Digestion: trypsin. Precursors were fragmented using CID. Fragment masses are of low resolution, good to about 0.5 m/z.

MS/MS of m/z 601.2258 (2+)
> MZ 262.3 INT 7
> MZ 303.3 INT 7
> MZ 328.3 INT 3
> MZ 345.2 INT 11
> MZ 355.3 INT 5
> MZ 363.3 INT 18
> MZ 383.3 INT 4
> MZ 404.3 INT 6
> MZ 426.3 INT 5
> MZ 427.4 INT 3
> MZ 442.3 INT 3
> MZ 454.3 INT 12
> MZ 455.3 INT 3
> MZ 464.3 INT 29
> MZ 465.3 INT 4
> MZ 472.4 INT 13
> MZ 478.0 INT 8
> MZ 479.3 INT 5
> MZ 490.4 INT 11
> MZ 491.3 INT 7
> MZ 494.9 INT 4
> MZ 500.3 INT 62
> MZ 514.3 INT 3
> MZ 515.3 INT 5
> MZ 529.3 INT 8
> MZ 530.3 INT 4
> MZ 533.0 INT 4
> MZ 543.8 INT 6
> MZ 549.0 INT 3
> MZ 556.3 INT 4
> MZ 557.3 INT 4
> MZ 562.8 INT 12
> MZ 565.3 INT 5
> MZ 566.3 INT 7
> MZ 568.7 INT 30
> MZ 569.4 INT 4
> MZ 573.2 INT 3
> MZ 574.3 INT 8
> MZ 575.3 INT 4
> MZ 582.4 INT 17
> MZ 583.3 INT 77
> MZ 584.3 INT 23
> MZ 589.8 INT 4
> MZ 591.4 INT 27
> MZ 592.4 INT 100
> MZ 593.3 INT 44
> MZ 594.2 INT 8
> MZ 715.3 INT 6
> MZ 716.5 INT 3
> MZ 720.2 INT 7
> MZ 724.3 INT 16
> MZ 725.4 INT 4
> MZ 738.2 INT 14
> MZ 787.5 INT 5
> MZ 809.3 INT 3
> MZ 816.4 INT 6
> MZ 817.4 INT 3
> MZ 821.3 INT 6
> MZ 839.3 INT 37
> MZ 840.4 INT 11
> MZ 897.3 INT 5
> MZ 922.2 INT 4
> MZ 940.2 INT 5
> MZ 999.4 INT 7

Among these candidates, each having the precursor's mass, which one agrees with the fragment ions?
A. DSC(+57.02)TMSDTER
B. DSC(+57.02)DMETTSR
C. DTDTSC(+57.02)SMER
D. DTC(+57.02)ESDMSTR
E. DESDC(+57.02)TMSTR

Choose B, DSC(+57.02)DMETTSR. Match counts for b and y ions: 7 for A, 12 for B, 1 for C, 4 for D and 4 for E.

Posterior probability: 99%
Marked peaks: 262.3 y2; 345.2 b3-H2O or y3-H2O; 363.3 y3 or b3; 464.3 y4; 465.3 y4 M+1; 478.0 b4; 500.3 y8^2; 592.4 precursor-H2O^2; 593.3 y5; 594.2 y5 M+1; 720.2 b6-H2O; 724.3 y6; 725.4 y6 M+1; 738.2 b6; 839.3 y7; 840.4 y7 M+1; 922.2 b8-H2O; 940.2 b8